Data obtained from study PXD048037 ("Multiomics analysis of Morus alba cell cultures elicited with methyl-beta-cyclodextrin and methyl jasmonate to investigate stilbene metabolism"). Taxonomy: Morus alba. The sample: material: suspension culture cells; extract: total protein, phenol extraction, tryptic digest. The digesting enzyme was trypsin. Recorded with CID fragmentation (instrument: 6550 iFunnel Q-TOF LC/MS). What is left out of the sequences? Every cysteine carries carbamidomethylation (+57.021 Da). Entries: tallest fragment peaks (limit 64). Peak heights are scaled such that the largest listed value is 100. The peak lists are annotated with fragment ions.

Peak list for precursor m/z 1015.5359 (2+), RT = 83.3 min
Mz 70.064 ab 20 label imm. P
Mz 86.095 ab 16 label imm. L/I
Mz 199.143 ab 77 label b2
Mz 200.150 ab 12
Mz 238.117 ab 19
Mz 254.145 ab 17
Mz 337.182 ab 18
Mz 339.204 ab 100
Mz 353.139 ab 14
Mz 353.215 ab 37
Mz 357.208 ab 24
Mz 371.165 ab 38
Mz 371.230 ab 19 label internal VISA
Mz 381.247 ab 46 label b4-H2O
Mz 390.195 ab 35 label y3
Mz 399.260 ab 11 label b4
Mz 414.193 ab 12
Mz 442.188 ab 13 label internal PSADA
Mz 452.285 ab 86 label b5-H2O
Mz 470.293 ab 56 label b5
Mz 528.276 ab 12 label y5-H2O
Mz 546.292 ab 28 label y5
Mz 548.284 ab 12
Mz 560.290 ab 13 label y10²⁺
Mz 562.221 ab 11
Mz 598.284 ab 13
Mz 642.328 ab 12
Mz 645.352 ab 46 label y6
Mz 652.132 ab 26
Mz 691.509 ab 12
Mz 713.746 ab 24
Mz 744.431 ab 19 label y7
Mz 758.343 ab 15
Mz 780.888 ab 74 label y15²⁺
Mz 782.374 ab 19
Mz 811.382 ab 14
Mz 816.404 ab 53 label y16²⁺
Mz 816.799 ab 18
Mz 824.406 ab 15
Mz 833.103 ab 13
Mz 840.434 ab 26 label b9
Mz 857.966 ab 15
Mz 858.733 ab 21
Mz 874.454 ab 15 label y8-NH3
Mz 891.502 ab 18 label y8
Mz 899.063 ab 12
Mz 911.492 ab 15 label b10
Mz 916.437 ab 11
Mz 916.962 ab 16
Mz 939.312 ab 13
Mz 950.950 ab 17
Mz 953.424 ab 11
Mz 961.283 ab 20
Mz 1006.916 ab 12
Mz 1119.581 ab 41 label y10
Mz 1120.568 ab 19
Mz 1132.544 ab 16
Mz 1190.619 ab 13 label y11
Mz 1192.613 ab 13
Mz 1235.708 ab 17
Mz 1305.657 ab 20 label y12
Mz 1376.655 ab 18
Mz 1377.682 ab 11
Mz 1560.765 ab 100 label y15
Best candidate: VVISAPSADAPMFVVGVNEK (99%)
Chemical formula: C91H148N22O28S
Theoretical neutral mass: 2029.0554 Da
Mass error: +0.9 ppm
Share of listed intensity explained: 54%
Measured neutral mass: 2029.057 Da
Residues the ladder does not order: I3-S4, P6-A8, P11-M12, G16-V17, N18-K20